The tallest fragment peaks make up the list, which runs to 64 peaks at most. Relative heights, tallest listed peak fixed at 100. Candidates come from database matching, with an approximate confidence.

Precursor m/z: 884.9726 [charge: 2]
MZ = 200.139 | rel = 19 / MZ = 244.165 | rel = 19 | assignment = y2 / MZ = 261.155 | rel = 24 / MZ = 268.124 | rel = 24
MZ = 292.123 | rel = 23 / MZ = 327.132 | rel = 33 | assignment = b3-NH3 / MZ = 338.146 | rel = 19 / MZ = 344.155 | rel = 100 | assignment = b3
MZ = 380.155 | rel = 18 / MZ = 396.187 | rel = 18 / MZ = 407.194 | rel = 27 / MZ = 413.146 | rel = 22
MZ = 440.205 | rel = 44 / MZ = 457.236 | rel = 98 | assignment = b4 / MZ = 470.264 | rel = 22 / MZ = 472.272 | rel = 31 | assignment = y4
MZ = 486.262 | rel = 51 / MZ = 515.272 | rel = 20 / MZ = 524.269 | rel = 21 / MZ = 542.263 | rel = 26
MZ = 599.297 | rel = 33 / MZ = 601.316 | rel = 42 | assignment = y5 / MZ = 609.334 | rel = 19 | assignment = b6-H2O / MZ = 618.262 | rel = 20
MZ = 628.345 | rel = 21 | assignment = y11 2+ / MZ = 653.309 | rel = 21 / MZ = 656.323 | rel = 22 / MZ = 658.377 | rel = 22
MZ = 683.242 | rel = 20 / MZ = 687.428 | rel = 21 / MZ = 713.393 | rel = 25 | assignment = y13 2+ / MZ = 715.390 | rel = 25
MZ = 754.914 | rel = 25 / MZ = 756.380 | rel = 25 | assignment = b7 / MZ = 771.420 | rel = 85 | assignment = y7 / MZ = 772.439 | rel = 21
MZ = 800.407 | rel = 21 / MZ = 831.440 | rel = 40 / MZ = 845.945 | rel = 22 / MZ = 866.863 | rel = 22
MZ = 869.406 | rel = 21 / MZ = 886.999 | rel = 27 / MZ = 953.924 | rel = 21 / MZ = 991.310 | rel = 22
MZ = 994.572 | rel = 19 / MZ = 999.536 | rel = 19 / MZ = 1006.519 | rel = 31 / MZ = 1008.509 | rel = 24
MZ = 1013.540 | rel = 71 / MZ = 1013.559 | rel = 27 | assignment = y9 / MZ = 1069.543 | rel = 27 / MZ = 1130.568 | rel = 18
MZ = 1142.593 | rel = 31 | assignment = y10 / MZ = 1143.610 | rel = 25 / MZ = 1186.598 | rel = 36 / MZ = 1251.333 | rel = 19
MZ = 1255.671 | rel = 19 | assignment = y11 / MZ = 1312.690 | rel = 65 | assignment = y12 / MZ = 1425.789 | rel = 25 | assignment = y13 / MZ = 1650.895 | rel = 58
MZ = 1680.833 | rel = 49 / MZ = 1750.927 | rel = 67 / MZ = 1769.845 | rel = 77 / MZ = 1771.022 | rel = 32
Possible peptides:
1) TQNLGLEELGIELDPK	99%
Theoretical neutral mass: 1767.9254 Da
Precursor mass error: +2.9 ppm
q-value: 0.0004
Residues whose order the peaks leave open: T1-N3, E8-L9, G10-I11, L13-D14, P15-K16

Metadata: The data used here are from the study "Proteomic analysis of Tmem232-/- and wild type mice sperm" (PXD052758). This one is from Mus musculus. Experimental condition: material: sperm from caudal epididymis; time: 8 weeks old; multiplexed genotypes: Tmem232 knockout and wild type. Digestion was done with trypsin. The peptides were measured on timsTOF Pro. Multiply charged fragments may be listed at their singly charged m/z, since the data were charge-deconvoluted.